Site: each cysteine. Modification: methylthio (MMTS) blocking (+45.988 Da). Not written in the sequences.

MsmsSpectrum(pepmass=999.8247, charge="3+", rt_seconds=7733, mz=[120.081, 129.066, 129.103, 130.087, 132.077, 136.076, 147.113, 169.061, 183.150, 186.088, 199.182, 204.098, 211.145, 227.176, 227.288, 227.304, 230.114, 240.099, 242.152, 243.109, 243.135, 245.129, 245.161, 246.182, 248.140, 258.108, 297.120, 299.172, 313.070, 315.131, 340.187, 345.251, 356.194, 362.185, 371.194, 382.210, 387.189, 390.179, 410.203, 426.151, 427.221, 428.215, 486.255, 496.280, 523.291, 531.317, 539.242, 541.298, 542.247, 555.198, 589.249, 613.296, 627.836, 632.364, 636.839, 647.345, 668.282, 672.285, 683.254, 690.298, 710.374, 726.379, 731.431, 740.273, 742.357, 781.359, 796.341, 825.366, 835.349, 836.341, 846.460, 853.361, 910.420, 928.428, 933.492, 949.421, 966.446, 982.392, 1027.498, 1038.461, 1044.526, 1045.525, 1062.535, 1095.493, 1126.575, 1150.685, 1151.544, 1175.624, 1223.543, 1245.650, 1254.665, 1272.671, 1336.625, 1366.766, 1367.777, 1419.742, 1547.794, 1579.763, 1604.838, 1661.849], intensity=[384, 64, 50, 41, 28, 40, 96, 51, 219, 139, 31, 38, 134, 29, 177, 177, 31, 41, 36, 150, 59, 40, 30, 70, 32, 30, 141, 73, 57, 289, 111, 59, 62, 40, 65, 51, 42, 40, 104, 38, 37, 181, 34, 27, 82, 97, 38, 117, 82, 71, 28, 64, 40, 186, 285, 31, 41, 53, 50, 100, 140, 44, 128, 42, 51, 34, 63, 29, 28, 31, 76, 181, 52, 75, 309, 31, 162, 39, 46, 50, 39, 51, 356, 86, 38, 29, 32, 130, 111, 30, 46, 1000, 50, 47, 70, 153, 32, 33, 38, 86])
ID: EGQILCYIEQLGGQFPIESDVTGEVVK - 99%
Calculated mass: 2996.4511 Da; Bonds covered: 22 of 26; Residues whose order the peaks leave open: E1-Q3, G23-E24
Identified fragments:
y12 1272.671
immonium F 120.081
y10 1062.535
y9 933.492
b3 315.131
y12 2+ 636.839
int PI-CO 183.150
y6 632.364
b4 428.215
b7 853.361
b8 966.446
y13 1419.742
int GGQ 243.109
b3-H2O 297.120
y13 2+ 710.374
int GQ 186.088
int PI 211.145
y11 1175.624
y7 731.431
b5 541.298
b10 1223.543
int PIE 340.187
b4-H2O 410.203
b6 690.298
y5 531.317
y1 147.113
b9 1095.493
y16 1661.849
b5-H2O 523.291
int PIESD 542.247
y8 846.460
int GQI 299.172
int CYIE 555.198
y2 246.182
int IEQ 371.194
int QLGG 356.194
y3 345.251
int IE 243.135
int CY 313.070
b6-H2O 672.285
y10-H2O isotope 1045.525
b2-H2O 169.061
y1-H2O 129.103
b11 1336.625
y12-H2O 1254.665
int VTGE 387.189
y1-NH3 130.087
int EQ-H2O 240.099
int GGQF 390.179
int FP 245.129
y12-H2O 2+ 627.836
immonium Y 136.076
y10-H2O 1044.526
int LCY 426.151
int PIES 427.221
int QI 242.152
y14 1547.794
b7-NH3 836.341
int EQ-CO 230.114
b8-NH3 949.421
int IL-CO 199.182
int EQ 258.108
int IL 227.176
a7 825.366
b7-H2O 835.349

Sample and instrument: This one is from Arabidopsis thaliana. Conditions of this sample: strain: Col-0; material: seedlings, 7-day-old; extract: streptavidin pull-down of biotinylated proteins, on-bead trypsin digest. Proteins were cut into peptides with trypsin. Precursors were fragmented using HCD; instrument: Orbitrap Exploris 480.